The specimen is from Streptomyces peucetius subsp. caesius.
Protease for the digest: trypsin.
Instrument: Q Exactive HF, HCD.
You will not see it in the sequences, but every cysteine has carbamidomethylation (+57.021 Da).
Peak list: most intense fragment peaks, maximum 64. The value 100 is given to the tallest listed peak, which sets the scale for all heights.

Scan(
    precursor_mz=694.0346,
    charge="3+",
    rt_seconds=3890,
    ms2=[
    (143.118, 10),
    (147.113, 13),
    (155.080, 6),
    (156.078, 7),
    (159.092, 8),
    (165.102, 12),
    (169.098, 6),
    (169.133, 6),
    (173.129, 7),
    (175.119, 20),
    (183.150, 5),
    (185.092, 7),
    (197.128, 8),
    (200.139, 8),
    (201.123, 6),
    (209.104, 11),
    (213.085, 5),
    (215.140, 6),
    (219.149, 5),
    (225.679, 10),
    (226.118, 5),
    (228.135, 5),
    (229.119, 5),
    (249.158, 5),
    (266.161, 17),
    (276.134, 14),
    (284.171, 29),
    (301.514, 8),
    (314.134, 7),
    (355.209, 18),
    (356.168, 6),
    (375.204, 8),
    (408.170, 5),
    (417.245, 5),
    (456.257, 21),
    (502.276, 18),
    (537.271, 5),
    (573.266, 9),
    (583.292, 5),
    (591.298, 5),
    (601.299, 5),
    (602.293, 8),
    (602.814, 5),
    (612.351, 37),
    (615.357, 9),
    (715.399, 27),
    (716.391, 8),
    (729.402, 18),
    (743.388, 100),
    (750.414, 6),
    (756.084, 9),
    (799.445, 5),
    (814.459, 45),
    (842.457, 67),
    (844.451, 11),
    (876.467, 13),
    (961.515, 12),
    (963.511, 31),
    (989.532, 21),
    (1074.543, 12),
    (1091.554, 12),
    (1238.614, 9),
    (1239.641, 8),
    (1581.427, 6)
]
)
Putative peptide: LRADVGMVFQSFNLFAHK
Match probability: 99%
Formula: C96H146N26O24S
Theoretical neutral mass: 2079.0724 Da
Backbone bonds with an ion: 13 of 17
Order not shown by the fragments: L1-D4, V5-G6
Identified fragments: b7 (743.39) | b8 (842.46) | a8 (814.46) | b6 (612.35) | y8 (963.51) | y2 (284.17) | b9 (989.53) | b4 (456.26) | y4 (502.28) | y3 (355.21) | y6 (729.40) | y2-H2O (266.16) | internal FQ (276.13) | y1 (147.11) | y7 (876.47) | y9-NH3 (1074.54) | y9 (1091.55) | internal AH (209.10) | y5 (615.36) | y10 (1238.61) | internal NL-CO (200.14) | internal VFQ (375.20) | internal NL (228.14) | y9-H2O++ (537.27) | b11++ (602.81)